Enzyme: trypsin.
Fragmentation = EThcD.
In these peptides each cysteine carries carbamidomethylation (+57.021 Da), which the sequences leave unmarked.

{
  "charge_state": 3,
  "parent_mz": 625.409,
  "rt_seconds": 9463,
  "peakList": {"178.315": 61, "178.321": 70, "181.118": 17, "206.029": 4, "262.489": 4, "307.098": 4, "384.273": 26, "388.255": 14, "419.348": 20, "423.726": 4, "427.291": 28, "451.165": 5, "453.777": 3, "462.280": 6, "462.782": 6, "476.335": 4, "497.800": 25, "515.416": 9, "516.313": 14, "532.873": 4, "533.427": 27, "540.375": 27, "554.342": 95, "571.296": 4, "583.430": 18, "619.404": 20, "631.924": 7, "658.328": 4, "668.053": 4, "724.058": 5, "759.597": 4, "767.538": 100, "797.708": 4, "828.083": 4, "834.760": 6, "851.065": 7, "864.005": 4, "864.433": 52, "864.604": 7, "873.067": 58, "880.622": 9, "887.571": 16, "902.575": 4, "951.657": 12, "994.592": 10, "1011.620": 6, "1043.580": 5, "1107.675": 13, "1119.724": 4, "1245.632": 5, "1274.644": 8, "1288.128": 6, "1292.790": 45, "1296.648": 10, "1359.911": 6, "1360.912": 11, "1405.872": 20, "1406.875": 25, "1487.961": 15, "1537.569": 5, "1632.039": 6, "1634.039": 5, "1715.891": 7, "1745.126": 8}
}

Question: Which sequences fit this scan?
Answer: KLEQIPTIALPALLLLK [confident, 99%]

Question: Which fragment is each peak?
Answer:
767.538  y7
554.342  b10++
873.067  c16++
1292.790  c12
384.273  y7++
497.800  b9++
1406.875  c13 13C
1405.872  c13
619.404  precursor-H2O+++
583.430  z5
1487.961  z14
516.313  c4
388.255  c3
1107.675  b10
951.657  y9
1360.912  z13+H
994.592  b9
880.622  y8
1745.126  c16
864.604  z8
631.924  y12++
1632.039  c15
462.782  b8++ 13C
462.280  b8++
1359.911  z13
1011.620  c9
476.335  y9++
532.873  y10++

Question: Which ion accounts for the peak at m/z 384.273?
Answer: The signal at m/z 384.273 corresponds to y7++, namely the last 7 residues (PALLLLK), charge 2+.